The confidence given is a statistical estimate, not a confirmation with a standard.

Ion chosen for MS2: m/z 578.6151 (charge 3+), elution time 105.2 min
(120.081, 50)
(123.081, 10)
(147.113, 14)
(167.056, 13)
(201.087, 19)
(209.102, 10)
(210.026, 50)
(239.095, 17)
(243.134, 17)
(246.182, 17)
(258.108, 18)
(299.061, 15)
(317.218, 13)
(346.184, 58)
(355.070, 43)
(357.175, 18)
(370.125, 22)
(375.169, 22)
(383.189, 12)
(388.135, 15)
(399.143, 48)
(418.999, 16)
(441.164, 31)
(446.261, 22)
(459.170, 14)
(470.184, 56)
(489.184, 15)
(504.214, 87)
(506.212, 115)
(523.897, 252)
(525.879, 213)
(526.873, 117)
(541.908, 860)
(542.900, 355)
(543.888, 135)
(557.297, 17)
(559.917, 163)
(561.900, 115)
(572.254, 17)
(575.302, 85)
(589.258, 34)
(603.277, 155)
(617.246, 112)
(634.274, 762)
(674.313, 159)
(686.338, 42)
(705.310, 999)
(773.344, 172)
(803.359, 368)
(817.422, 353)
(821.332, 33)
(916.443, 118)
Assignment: M[+15.9949]VQEVAELIAGAC[+57.0215]GGGR, probability 0.99
Mods: oxidation on M1 and carbamidomethylation on C13 | Theoretical neutral mass: 1732.8236 Da | Precursor mass error: -0.1 ppm | Bond coverage: 10 of 16 | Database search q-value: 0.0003 | Source protein: AB hydrolase-1 domain-containing protein (CHLRE_06g278119v5, A0A2K3DNW7) | Residues: 457-473 | Precursor neutral mass: 1732.823 Da
Fragment ions:
ion	m/z
y4	346.184
y5 +C[+57.0215]	506.212
y7 +GA	634.274
y8 +A	705.310
b3 +M[+15.9949]VQ	375.169
b4 +E	504.214
b5 +V	603.277
b6 +A	674.313
b7 +E	803.359
b8 +L	916.443
y5-NH3	489.184
y7-NH3	617.246
int. AE	201.087
int. EL	243.134
int. QE	258.108
int. VQE	357.175

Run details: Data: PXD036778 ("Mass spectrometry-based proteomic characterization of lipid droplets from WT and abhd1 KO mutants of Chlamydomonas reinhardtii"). The biological material was derived from Chlamydomonas reinhardtii. The sample: material: isolated lipid droplets; treatment: nitrogen starvation; genotype: abhd1-2 knockout. Proteins were cut into peptides with trypsin. Instrument of acquisition: Q Exactive HF.